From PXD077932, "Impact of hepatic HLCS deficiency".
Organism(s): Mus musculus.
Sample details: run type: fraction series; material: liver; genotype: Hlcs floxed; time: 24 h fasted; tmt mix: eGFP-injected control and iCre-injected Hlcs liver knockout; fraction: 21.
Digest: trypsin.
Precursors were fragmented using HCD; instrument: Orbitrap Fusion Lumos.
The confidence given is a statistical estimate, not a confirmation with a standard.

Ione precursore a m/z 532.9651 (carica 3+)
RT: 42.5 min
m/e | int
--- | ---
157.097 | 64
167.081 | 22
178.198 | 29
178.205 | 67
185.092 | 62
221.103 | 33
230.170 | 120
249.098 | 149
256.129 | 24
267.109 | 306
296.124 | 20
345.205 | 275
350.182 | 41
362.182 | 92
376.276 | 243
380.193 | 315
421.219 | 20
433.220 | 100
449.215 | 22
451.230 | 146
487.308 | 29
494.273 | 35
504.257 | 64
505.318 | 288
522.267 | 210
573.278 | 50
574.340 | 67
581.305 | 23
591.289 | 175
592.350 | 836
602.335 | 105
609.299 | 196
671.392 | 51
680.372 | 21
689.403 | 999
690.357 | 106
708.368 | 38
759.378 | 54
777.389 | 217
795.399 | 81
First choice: EHIAASVSIPSEK(+229.16) - very strong, 99%
Molecular formula: C67[13C]4H118N17[15N]O23
Calculated mass: 1595.8722 Da
Error: +0.8 ppm
Cleavages seen: 11 of 12
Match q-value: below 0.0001
Protein match: Large proline-rich protein BAG6 (Bag6, Q9Z1R2)
Residues: 44-56
Measured neutral mass: 1595.873 Da
Stretches of unproven order: E1-H2
Assigned peaks: 157.097 int. PS-28, 167.081 int. PS-18, 185.092 int. PS, 230.170 tag ion, 249.098 b2-18, 267.109 b2, 345.205 y4^2, 362.182 b3-18, 376.276 y1, 380.193 b3, 433.220 b4-18, 451.230 b4, 487.308 y2-18, 494.273 a5, 504.257 b5-18, 505.318 y2, 522.267 b5, 574.340 y3-18, 581.305 a6, 591.289 b6-18, 592.350 y3, 609.299 b6, 671.392 y4-18, 680.372 a7, 689.403 y4, 690.357 b7-18, 708.368 b7, 777.389 b8-18, 795.399 b8